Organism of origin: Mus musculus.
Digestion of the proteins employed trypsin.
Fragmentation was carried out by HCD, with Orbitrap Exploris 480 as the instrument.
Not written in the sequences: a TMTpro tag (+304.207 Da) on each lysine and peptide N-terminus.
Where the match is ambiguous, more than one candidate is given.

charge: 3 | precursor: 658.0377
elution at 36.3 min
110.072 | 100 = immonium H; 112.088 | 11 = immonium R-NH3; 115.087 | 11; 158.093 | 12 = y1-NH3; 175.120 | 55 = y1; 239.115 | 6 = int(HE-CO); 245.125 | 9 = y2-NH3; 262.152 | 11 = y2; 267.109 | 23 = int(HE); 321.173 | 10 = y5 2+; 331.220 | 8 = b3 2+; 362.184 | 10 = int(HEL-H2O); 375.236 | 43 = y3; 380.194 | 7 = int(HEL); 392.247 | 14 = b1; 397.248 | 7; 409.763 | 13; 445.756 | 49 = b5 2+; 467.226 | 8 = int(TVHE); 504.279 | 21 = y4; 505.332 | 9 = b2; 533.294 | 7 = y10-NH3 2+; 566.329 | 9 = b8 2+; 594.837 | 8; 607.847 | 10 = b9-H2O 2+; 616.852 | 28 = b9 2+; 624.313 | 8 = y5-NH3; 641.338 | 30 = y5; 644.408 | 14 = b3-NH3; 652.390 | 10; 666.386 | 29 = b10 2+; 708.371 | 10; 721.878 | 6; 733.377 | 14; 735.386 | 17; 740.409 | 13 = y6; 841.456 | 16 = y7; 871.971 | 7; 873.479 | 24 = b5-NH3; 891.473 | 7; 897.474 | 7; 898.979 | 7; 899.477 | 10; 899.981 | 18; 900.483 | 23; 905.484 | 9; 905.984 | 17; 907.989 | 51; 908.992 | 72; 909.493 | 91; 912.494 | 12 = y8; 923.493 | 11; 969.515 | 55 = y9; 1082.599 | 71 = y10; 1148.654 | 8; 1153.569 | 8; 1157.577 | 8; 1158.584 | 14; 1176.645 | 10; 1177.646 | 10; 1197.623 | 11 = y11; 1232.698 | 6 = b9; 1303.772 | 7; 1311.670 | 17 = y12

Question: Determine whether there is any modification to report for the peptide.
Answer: Nope.

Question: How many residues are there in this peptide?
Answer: Number of residues: 15.

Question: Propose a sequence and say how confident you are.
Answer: SLRNDIGATVHELSR (secure, 99%)

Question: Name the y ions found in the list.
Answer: y1, y2, y3, y4, y5, y6, y7, y8, y9, y10, y11 and y12.

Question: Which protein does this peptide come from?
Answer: Phenylalanine-4-hydroxylase (Pah, P16331), residues 97 to 111.

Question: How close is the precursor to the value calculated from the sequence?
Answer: Calculation gives m/z 658.0347, hence an error of +4.6 ppm.

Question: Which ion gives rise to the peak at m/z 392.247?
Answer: mz=392.247; ion=b1; description=the first residue (S), charge 1+